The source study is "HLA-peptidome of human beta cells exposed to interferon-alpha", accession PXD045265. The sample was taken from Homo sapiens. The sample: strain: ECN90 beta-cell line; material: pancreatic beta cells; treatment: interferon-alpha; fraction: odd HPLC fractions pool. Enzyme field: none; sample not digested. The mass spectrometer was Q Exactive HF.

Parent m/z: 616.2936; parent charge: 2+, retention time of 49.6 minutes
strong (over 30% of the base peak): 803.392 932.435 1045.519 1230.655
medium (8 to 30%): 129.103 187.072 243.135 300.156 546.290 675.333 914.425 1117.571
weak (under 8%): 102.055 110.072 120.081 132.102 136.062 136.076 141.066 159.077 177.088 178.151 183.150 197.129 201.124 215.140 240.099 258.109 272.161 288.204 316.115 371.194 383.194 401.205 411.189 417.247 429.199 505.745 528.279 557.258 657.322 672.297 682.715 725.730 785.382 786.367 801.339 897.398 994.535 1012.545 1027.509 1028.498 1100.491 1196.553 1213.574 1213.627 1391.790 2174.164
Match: GELEQEEERL
Assignment confidence: confident, 99%
Could also be: none
Theoretical neutral mass: 1230.5728 Da
Mass error: -0.1 ppm
Matched intensity: 65%
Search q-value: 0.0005
Order not fixed by the main ion series: G1-E2
Matched peaks: imm. E (102.055), y1 (132.102), a2 (159.077), b2 (187.072), int(EL-CO) (215.140), int(EQ-H2O) (240.099), int(EL) (243.135), int(EQ) (258.109), a3 (272.161), y2 (288.204), b3 (300.156), int(LEQ) (371.194), a4 (401.205), b4-H2O (411.189), y3 (417.247), b4 (429.199), y4-H2O (528.279), y4 (546.290), b5 (557.258), y5-H2O (657.322), y5 (675.333), y6-H2O (785.382), y6-NH3 (786.367), y6 (803.392), y7-H2O (914.425), y7 (932.435), y8-H2O (1027.509), y8-NH3 (1028.498), y8 (1045.519), b9 (1100.491)